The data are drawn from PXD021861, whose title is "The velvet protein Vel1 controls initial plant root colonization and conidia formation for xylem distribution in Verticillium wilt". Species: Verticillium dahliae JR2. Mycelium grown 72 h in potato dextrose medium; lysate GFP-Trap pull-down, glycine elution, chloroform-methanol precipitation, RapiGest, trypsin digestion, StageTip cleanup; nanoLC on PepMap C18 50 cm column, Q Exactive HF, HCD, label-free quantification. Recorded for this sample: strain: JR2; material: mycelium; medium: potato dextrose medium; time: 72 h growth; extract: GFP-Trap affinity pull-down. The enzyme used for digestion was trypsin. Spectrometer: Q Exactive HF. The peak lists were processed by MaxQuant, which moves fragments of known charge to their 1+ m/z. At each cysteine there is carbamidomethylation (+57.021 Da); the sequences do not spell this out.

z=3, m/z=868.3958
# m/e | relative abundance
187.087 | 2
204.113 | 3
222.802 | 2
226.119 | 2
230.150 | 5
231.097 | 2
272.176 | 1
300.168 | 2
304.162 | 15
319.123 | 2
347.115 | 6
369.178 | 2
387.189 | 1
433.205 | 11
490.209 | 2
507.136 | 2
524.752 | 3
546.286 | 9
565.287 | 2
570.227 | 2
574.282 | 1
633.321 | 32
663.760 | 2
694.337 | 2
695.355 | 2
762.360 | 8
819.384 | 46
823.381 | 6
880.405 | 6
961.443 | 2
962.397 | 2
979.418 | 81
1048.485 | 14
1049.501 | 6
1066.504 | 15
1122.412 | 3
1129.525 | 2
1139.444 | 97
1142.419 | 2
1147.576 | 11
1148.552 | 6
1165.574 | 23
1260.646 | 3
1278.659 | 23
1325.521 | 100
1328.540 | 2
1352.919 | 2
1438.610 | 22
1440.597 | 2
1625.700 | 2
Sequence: TKYATEEGVSVIWCCGESLEER
Confidence: high, 99%
Modified residues: only the fixed ones | Chemical formula: C110H171N29O40S2 | Error: -0.9 ppm | Share of listed intensity explained: 92% | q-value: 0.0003 | Protein match: Triosephosphate isomerase (BJF96_g1677, A0A2J8EY50)
Peak annotations: 304.16: y2, 433.21: y3, 546.29: y4, 633.32: y5, 762.36: y6, 819.38: y7, 979.42: y8, 490.21: y8++, 1139.44: y9, 570.23: y9++, 1325.52: y10, 1438.61: y11, 230.15: b2, 694.34: b6, 823.38: b7, 880.41: b8, 1066.50: b10, 1165.57: b11, 1278.66: b12, 962.40: y8-NH3, 1122.41: y9-NH3, 1048.49: b10-H2O, 524.75: b10-H2O++, 1148.55: b11-NH3, 574.28: b11-H2O++, 1260.65: b12-H2O, 231.10: TE internal, 272.18: IW-CO internal, 300.17: IW internal, 319.12: WC-CO internal, 347.12: WC internal, 387.19: GESL internal, 507.14: CCGE internal